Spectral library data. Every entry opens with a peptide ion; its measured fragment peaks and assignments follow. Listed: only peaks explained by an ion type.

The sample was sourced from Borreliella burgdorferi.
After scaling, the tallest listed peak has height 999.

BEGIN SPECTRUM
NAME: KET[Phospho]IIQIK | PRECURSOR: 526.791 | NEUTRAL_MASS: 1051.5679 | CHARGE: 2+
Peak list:
84.0447: 42 "immonium E-H2O", 84.0810: 428 "immonium K-NH3", 86.0967: 896 "immonium L/I", 101.0712: 36 "immonium Q", 101.1076: 43 "a1+",
102.0552: 40 "immonium E", 129.1025: 819 "y1-H2O+", 130.0865: 437 "y1-NH3+", 147.1131: 777 "y1+", 214.1553: 38 "internal-IQ-CO",
240.1348: 32 "b2-H2O+", 242.1503: 118 "internal-IQ", 242.1868: 125 "y2-H2O+", 243.1710: 32 "y2-NH3+", 258.1457: 25 "b2+",
260.1974: 999 "y2+", 397.1963: 51 "b6++", 552.2422: 655 "b4+", 637.3331: 48 "a5+", 665.3260: 150 "b5+",
765.3903: 22 "a6+", 775.3749: 62 "b6-H2O+", 776.3621: 55 "b6-NH3+", 793.3849: 985 "b6+", 878.4737: 49 "a7+",
906.4678: 110 "b7+"
END SPECTRUM
Confidence: 98%

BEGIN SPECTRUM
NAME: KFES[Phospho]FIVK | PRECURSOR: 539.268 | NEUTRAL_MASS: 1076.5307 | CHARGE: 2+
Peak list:
84.0446: 115 "immonium E-H2O", 84.0810: 127 "immonium K-NH3", 86.0967: 999 "immonium L/I", 102.0552: 201 "immonium E", 120.0811: 236 "immonium F",
129.1025: 200 "y1-H2O+", 130.0865: 83 "y1-NH3+", 147.1131: 154 "y1+", 246.1819: 117 "y2+", 359.2661: 47 "y3+",
506.3355: 74 "y4+"
END SPECTRUM
Confidence: 95%

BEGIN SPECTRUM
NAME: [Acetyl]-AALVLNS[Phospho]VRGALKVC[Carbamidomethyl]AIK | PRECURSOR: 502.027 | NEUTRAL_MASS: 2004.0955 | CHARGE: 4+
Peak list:
129.0663: 19 "internal-GA", 129.1026: 544 "y1-H2O+", 130.0866: 229 "y1-NH3+", 147.1132: 485 "y1+", 232.0755: 24 "internal-C[Carbamidomethyl]A",
242.1506: 17 "internal-GAL", 242.1870: 99 "y2-H2O+", 260.1069: 22 "internal-VC[Carbamidomethyl]", 260.1976: 122 "y2+", 331.1446: 101 "internal-VC[Carbamidomethyl]A",
331.2351: 68 "y3+", 345.1603: 43 "internal-C[Carbamidomethyl]AI", 351.2048: 27 "y6-NH3++", 359.7189: 118 "y6++", 416.2612: 234 "y7++",
444.2291: 56 "internal-VC[Carbamidomethyl]AI", 451.7800: 128 "y8++", 459.2401: 104 "internal-KVC[Carbamidomethyl]A", 473.2563: 19 "y4-H2O+", 480.2908: 999 "y9++",
491.2665: 232 "y4+", 590.3349: 691 "y5+", 718.4301: 876 "y6+", 831.5137: 233 "y7+", 902.5506: 25 "y8+"
END SPECTRUM
Confidence: 98%